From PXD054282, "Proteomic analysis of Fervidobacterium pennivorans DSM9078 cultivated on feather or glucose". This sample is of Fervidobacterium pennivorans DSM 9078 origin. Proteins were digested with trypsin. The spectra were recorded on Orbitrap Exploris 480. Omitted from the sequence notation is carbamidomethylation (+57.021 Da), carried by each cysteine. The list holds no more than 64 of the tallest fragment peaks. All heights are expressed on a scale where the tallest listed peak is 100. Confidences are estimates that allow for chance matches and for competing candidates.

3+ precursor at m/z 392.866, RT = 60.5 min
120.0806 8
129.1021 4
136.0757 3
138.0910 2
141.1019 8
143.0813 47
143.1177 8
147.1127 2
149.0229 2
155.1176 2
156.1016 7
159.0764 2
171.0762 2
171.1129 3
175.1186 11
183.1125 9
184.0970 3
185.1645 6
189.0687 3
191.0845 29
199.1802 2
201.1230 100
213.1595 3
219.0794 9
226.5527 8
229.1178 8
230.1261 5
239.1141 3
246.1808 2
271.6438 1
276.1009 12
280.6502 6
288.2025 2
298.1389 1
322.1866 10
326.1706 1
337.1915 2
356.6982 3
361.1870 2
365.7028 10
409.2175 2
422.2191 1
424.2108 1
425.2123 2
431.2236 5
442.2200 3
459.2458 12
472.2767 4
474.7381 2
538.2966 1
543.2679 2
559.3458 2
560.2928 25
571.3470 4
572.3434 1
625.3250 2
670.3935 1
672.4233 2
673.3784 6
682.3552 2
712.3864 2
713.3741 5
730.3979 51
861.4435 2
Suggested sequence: DLSMGLTHFR
How sure: 99%
Theoretical neutral mass: 1175.5757 Da
Bonds covered: 8 of 9
Protein match: L-lysine 2,3-aminomutase (Ferpe_0541, H9UAY6)
Species: Fervidobacterium pennivorans
Ion assignments:
- y1, 175.12
- y2, 322.19
- y3, 459.25
- y3 2+, 230.13
- y4, 560.29
- y4 2+, 280.65
- y5, 673.38
- y5 2+, 337.19
- y6, 730.40
- y6 2+, 365.70
- y7, 861.44
- y7 2+, 431.22
- y8 2+, 474.74
- b2, 229.12
- y3-NH3, 442.22
- y4-NH3, 543.27
- y4-H2O 2+, 271.64
- y6-H2O, 712.39
- y6-NH3, 713.37
- y6-H2O 2+, 356.70
- y7-H2O 2+, 422.22
- b3-H2O, 298.14
- a2, 201.12
- internal GL-CO, 143.12
- internal GL, 171.11
- internal MG, 189.07
- internal SM-CO, 191.08
- internal SM, 219.08
- internal TH, 239.11
- internal SMG, 276.10
- internal GLTH, 409.22
- F immonium, 120.08